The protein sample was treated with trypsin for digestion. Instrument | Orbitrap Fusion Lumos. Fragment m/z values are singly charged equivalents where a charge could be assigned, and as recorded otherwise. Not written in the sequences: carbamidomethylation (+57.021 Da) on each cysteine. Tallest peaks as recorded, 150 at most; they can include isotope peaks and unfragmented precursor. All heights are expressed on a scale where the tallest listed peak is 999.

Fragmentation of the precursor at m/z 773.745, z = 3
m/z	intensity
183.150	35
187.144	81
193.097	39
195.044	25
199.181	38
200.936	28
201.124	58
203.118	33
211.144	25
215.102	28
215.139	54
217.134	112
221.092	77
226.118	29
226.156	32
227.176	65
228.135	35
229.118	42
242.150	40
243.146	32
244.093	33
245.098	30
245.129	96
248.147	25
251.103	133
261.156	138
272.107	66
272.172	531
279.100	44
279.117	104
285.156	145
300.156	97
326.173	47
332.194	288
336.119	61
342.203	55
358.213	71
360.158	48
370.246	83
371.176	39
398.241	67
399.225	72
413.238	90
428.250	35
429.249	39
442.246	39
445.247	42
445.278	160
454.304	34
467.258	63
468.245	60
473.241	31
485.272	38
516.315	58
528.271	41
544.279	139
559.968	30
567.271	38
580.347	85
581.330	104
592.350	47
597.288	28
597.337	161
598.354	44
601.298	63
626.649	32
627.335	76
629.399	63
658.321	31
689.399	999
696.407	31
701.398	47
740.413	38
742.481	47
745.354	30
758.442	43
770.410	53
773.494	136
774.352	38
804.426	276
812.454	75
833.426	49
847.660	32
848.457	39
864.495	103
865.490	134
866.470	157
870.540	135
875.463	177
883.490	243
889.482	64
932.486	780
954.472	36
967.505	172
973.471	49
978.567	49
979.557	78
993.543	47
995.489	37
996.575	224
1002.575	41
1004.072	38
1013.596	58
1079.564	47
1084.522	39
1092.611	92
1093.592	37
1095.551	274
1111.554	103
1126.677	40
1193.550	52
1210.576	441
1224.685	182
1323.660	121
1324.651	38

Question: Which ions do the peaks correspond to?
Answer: y2 (261.156) | y3 (332.194) | y4 (445.278) | y5 (592.350) | y6 (689.399) | y7 (804.426) | y8 (875.463) | y9 (932.486) | y10 (1095.551) | y11 (1210.576) | y12 (1323.660) | b3 (285.156) | b4 (398.241) | b5 (485.272) | b6 (598.354) | b8 (812.454) | b9 (883.490) | b10 (996.575) | b12 (1224.685) | y2-18 (243.146) | y4-17 (428.250) | y11-17 (1193.550) | b5-18 (467.258) | b5-17 (468.245) | b6-18 (580.347) | b6-17 (581.330) | b9-17 (866.470) | b10-18 (978.567) | b10-17 (979.557) | a4 (370.246) | int(YG-28) (193.097) | int(LL-28) (199.181) | int(IS) (201.124) | int(VD) (215.102) | int(PF-28) (217.134) | int(YG) (221.092) | int(LL) (227.176) | int(NI) (228.135) | int(LD) (229.118) | int(GAD) (244.093) | int(PF) (245.129) | int(DY-28) (251.103) | int(DY) (279.100) | int(DAL) (300.156) | int(DYG) (336.119) | int(LLD) (342.203) | int(PFI) (358.213) | int(DPF) (360.158) | int(IVDA) (399.225) | int(DALL) (413.238) | int(PFIA) (429.249) | int(DPFI) (473.241)

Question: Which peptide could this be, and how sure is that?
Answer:
* LGNISIVDALLDYGADPFIANK (prob. 0.99)

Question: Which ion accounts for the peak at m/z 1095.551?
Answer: Peak m/z 1095.551 -> y10: the last 10 residues (YGADPFIANK), charge 1+.

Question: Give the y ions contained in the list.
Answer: y2, y3, y4, y5, y6, y7, y8, y9, y10, y11 and y12.

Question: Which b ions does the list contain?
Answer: b3, b4, b5, b6, b8, b9, b10 and b12.

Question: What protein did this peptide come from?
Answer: Regulatory protein SWI6 (SWI6, P09959), residues 480 to 501.